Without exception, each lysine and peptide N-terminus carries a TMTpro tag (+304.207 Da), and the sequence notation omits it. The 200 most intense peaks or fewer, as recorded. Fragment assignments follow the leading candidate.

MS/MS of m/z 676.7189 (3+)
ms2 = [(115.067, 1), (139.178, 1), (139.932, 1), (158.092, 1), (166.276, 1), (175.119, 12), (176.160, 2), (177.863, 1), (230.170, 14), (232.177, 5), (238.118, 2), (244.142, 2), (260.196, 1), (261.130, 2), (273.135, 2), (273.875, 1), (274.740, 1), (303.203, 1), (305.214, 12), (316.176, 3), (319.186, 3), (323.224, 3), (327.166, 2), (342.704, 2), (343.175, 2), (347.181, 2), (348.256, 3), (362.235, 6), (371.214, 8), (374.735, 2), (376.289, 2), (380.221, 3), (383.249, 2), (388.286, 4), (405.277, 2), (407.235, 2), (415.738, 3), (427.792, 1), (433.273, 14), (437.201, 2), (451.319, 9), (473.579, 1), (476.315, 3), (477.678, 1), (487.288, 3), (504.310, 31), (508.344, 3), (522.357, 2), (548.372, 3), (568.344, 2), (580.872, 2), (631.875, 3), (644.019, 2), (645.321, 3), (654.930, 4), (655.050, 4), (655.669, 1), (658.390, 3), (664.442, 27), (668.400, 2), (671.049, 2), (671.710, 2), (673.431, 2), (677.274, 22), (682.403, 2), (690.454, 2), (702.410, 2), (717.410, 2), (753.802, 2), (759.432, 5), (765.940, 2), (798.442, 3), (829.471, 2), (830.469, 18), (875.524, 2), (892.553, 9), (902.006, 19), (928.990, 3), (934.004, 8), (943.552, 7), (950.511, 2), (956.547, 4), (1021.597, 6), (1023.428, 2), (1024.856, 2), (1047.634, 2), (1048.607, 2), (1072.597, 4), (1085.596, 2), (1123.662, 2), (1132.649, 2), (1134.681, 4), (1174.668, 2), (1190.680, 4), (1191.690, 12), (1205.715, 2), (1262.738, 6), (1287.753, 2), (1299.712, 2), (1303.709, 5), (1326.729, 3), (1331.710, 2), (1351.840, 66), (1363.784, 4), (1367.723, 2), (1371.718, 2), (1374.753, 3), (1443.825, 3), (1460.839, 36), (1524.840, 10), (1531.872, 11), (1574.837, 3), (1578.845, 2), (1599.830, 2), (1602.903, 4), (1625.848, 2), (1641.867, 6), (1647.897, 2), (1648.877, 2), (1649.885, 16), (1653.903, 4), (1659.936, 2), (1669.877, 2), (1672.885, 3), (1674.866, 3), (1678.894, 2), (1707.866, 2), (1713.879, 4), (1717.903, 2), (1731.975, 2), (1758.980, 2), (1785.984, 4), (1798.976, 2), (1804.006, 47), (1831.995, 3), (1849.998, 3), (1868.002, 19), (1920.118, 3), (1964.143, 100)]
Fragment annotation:
175.119	y1
956.547	y5
1085.596	y6
1326.729	y9
1524.840	y11
798.442	y12++
362.235	b1
433.273	b2
504.310	b3
702.410	b5
759.432	b6
830.469	b7
943.552	b8
1072.597	b9
158.092	y1-NH3
690.454	y3-CH4SO
892.553	y5-CH4SO
1021.597	y6-CH4SO
1134.681	y7-CH4SO
1205.715	y8-CH4SO
1262.738	y9-CH4SO
1363.784	y10-CH4SO
1460.839	y11-CH4SO
1531.872	y12-CH4SO
1578.845	y12-NH3
1602.903	y13-CH4SO
1649.885	y13-NH3
405.277	a2
476.315	a3
671.049	parent-NH3+++
305.214	tag ion
Possible identities:
1. GAAPTGAIETTM(ox)KR - very strong
Modified residues: oxidation on M12; Molecular formula: C74[13C]14H152N20[15N]4O27S; Cleavages seen: 9 of 13; Measured neutral mass: 2027.135 Da

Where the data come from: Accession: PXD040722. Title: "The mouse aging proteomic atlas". The sample was sourced from Mus musculus. Experimental condition: strain: C57BL/6J; genotype: wild type; mixed in run: ages 6, 15, 24 and 30 months. Protein cleavage by trypsin. The measurements were made on Orbitrap Fusion Lumos.